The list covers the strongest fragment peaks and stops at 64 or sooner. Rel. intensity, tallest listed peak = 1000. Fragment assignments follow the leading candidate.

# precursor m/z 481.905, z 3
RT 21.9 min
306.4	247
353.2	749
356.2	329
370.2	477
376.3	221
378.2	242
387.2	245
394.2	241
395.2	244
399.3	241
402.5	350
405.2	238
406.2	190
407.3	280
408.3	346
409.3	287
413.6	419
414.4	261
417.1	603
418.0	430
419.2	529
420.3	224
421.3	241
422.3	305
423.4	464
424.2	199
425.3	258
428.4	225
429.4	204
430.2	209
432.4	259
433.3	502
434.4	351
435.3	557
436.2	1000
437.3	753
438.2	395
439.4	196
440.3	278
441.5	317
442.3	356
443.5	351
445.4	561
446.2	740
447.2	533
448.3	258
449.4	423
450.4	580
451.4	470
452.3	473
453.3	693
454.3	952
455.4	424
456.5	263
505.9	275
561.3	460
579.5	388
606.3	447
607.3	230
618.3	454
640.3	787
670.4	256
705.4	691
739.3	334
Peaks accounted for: 353.2 [y8 2+], 370.2 [b8 2+], 376.3 [y4], 395.2 [b4-H2O], 413.6 [b9 2+], 442.3 [b10 2+], 452.3 [y10 2+], 561.3 [y6], 618.3 [y7], 640.3 [b7], 705.4 [y8], 739.3 [b8]
Putative peptide: M(ox)GHAGAVVSGGQGTAK
Posterior probability: 90%
Elemental formula: C58H98N20O21S
Theoretical neutral mass: 1442.6936 Da
Cleavages seen: 6 of 15
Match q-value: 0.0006
Measured neutral mass: 1442.693 Da
Residues whose order the peaks leave open: M1-A6, G11-Q12, G13-K16

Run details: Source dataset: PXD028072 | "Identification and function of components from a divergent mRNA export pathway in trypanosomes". The biological source of the sample is Trypanosoma cruzi Dm28c. Recorded for this sample: strain: Dm28c; genotype: wild type. The protease here was trypsin. Instrument for these spectra: LTQ Orbitrap XL ETD. Fragment tolerance: 0.5 m/z.